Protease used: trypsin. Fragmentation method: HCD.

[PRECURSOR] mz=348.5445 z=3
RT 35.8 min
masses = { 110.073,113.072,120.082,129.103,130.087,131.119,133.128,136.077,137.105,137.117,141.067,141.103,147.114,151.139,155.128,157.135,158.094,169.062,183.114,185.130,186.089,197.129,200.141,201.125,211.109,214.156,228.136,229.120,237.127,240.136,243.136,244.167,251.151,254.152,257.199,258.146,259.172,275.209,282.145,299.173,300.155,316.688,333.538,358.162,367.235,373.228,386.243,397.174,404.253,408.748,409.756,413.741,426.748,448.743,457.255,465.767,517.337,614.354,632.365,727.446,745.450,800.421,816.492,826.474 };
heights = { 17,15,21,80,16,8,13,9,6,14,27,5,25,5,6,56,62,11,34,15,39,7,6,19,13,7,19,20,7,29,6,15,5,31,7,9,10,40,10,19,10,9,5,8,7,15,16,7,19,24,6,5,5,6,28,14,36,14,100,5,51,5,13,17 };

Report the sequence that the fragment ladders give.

Taking the precursor at m/z 348.5445 with its charge of 3+, we get a neutral mass of 1042.612 Da.

y-ion series, C-terminus onward, starting at 19.018 (water plus a proton):
y1 147.114: +128.096 = K
y2 275.209: +128.095 = K
y3 404.253: +129.044 = E
y4 517.337: +113.084 = L/I
y5 632.365: +115.028 = D
y6 745.450: +113.085 = L/I
y7 816.492: +71.042 = A
What is left from the last y ion to MH+: 227.13 = possibly A + R, or L/I + N, or Q + V

With a proton (1.007) as the starting point, the b ladder from the N-terminus reads:
b2 228.136: +227.129 = possibly A + R, or L/I + N, or Q + V
b3 299.173: +71.037 = A

Reading, N- to C-terminus: [227.129]ALDLEKK (unresolved stretches are given as masses). Any L could be I.

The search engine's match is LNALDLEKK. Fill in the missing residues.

LN accounts for the 227.129 gap (calc. 227.127).
Its calculated mass is 1042.602 Da, and the precursor gives 1042.612.

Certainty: high
Matched peaks:
y1-H2O	129.103
y1-NH3	130.087
y1	147.114
int. AL-CO	157.135
int. NA-CO	158.094
int. AL	185.130
int. NA	186.089
a2	200.141
int. LD-CO	201.125
b2-NH3	211.109
b2	228.136
int. LD	229.120
int. EK-H2O	240.136
int. LE	243.136
y2-H2O	257.199
int. EK	258.146
y4++	259.172
y2	275.209
b3-NH3	282.145
b3	299.173
int. ALD	300.155
y5++	316.688
int. DLE	358.162
y6++	373.228
y3-H2O	386.243
y3	404.253
y7++	408.748
y8-NH3++	457.255
y8++	465.767
y4	517.337
y5-H2O	614.354
y5	632.365
y6-H2O	727.446
y6	745.450
y7	816.492